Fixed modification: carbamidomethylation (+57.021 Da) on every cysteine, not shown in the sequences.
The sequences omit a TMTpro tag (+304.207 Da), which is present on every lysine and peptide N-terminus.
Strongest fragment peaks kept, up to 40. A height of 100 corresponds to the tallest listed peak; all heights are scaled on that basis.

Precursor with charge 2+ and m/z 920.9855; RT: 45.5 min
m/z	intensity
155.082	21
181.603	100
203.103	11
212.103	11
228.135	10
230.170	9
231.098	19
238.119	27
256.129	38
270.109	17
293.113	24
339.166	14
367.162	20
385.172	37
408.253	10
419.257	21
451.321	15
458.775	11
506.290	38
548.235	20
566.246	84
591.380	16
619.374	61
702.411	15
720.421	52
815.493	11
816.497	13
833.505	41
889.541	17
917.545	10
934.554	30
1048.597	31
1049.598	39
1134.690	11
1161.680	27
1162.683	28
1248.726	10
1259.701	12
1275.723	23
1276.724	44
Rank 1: NSITLTNLNPGTEY
Match confidence: 0.99
PTMs: only the fixed ones
Theoretical neutral mass: 1839.9539 Da
From protein: Fibronectin (Fn1, P11276)
Organism: Mus musculus
Neutral mass: 1839.956 Da
Specificity: one end was not made by the enzyme
Stretches of unproven order: P10-Y14
Marked peaks:
155.082	21	int. PG
181.603	100	?
203.103	11	int. TE-CO
212.103	11	int. NP
228.135	10	int. NL
230.170	9	?
231.098	19	int. TE
238.119	27	int. PGT-H2O
256.129	38	int. PGT
270.109	17	?
293.113	24	y2-H2O
339.166	14	?
367.162	20	?
385.172	37	int. PGTE
408.253	10	?
419.257	21	b1
451.321	15	?
458.775	11	?
506.290	38	b2
548.235	20	y5-H2O
566.246	84	y5
591.380	16	a3
619.374	61	b3
702.411	15	b4-H2O
720.421	52	b4
815.493	11	b5-H2O
816.497	13	?
833.505	41	b5
889.541	17	?
917.545	10	?
934.554	30	b6
1048.597	31	b7
1049.598	39	b7 13C
1134.690	11	?
1161.680	27	b8
1162.683	28	b8 13C
1248.726	10	?
1259.701	12	?
1275.723	23	b9
1276.724	44	?

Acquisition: The sample is from Mus musculus. Recorded for this sample: multiplex: pooled TMTpro-16plex channels of mixed experimental conditions. Enzymatic digestion was performed using trypsin. How were the spectra acquired? On Orbitrap Eclipse, using HCD.